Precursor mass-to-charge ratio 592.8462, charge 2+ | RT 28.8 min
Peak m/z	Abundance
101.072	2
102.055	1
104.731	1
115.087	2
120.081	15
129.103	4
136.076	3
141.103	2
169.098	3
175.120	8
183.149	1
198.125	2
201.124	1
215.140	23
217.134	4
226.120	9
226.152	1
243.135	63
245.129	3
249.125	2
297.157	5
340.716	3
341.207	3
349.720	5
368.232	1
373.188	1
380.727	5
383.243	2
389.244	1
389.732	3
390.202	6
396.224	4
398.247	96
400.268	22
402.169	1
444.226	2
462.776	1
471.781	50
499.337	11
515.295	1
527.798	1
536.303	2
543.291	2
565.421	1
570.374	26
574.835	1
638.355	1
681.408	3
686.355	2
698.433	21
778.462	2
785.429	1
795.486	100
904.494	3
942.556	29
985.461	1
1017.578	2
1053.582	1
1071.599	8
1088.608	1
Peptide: IEFPQAVPKR (firm)
PTMs: none
Molecular formula: C55H89N15O14
Monoisotopic mass: 1183.6713 Da
Intensity explained: 92%
Measured neutral mass: 1183.678 Da
Peptide ends: one end was not made by the enzyme
Order not fixed by the main ion series: P8-K9
Explained peaks: y1+ at 175.12, y3+ at 400.27, y4+ at 499.34, y5+ at 570.37, y6+ at 698.43, y6++ at 349.72, y7+ at 795.49, y7++ at 398.25, y8+ at 942.56, y8++ at 471.78, y9+ at 1071.60, y9++ at 536.30, b2+ at 243.14, b3+ at 390.20, b6+ at 686.36, b7+ at 785.43, y3-NH3+ at 383.24, y6-NH3+ at 681.41, y6-NH3++ at 341.21, y7-NH3+ at 778.46, y7-NH3++ at 389.73, y9-H2O+ at 1053.58, a2+ at 215.14, int PQ-CO at 198.13, int FP-CO at 217.13, int PQ at 226.12, int FP at 245.13, int PQA at 297.16, int FPQ at 373.19, int PQAV at 396.22, int FPQA at 444.23, Q immonium at 101.07, E immonium at 102.06, F immonium at 120.08

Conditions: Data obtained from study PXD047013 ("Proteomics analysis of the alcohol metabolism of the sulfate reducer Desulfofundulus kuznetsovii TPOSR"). The specimen is from Desulfofundulus sp. TPOSR. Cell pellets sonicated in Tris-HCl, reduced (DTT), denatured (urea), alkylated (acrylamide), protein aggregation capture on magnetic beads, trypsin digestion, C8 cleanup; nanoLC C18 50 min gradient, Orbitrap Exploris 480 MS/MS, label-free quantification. Recorded for this sample: strain: TPOSR (DSM 110707); genome: GCF_011393055.1; material: cells; treatment: lactate (20 mM) as electron donor; time: mid-exponential phase. Digest: trypsin. Instrument: Orbitrap Exploris 480; fragmentation: HCD.